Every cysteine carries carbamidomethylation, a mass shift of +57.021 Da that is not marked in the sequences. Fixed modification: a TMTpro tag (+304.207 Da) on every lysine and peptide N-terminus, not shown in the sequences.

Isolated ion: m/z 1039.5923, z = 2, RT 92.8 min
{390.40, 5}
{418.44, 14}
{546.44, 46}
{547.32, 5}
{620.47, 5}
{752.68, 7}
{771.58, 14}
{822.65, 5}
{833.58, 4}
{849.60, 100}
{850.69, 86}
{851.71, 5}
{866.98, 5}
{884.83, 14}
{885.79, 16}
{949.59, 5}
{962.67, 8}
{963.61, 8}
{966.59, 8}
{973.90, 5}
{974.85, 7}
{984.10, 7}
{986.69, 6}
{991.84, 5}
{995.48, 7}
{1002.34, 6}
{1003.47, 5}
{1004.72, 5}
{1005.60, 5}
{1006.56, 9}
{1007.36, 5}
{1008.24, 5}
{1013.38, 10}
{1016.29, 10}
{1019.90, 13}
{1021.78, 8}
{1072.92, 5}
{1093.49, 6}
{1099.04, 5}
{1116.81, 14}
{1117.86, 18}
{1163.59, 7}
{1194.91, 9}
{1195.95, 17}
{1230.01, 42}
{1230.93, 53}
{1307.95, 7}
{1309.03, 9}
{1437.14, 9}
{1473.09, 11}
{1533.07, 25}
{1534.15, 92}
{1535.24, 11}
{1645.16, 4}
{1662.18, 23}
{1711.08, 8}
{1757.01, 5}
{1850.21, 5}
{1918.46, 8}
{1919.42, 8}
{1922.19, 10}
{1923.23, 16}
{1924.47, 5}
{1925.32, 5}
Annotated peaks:
752.68 y(7)
849.60 y(8) +P
962.67 y(9) +I
1194.91 y(11) +TM
1307.95 y(12) +I
1533.07 y(14) +PQ
418.44 b(1) +L
546.44 b(2) +Q
771.58 b(4) +PQ
884.83 b(5) +I
1116.81 b(7) +TM
1230.01 b(8) +I
1309.03 b(9)-H2O
390.40 a(1)
547.32 b(2) M+1
Proposed peptide: LQPQITMIPPSAQPPR
Reliability: 99%
Mods: only the fixed ones; Molecular formula: C87[13C]7H157N23[15N]2O25S; Precursor mass error: +1.0 ppm; Share of listed intensity explained: 35%; Bonds covered: 7 of 15; Species: Homo sapiens; Neutral mass: 2077.170 Da; Order not fixed by the main ion series: P3-Q4, T6-M7, P10-R16

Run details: The sample was prepared from Homo sapiens. The sample: strain: HEK293T; material: cell lysate, soluble fraction after heating; treatment: thermal gradient 42-62 °C (PISA). The enzyme used for digestion was trypsin. Spectra from Orbitrap Eclipse, fragmentation method CID. Expect fragment mass errors of up to 0.5 m/z.